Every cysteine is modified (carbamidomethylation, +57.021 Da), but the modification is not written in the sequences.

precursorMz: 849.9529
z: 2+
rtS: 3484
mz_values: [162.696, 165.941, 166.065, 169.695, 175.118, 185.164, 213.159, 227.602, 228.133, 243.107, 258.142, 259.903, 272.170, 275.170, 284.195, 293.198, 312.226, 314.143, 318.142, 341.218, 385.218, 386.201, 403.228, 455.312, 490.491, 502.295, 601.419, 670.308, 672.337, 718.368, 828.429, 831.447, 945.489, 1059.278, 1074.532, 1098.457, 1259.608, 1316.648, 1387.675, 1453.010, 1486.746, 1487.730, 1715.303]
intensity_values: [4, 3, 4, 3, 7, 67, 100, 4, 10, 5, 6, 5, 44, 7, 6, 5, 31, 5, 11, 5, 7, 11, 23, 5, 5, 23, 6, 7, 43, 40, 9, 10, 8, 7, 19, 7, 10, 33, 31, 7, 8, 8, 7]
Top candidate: VIVAGGQENISEVQQK (99%)
Modifications: none; Chemical formula: C72H123N21O26; Theoretical neutral mass: 1697.8948 Da; Explained intensity: 70%; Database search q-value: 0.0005; Observed mass: 1697.891 Da
Fragment annotation: a2 185.164, b2 213.159, internal NI 228.133, internal GGQ 243.107, y2-NH3 258.142, y2 275.170, internal IVA 284.195, b3 312.226, internal AGGQ 314.143, internal IVAG 341.218, y3-H2O 385.218, y3-NH3 386.201, y3 403.228, y4 502.295, y6 718.368, y7 831.447, y8 945.489, y9 1074.532, y11 1259.608, y12 1316.648, y13 1387.675, y14 1486.746

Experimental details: The peptides come from proteins digested with trypsin. Fragmentation by HCD; spectra measured on Q Exactive.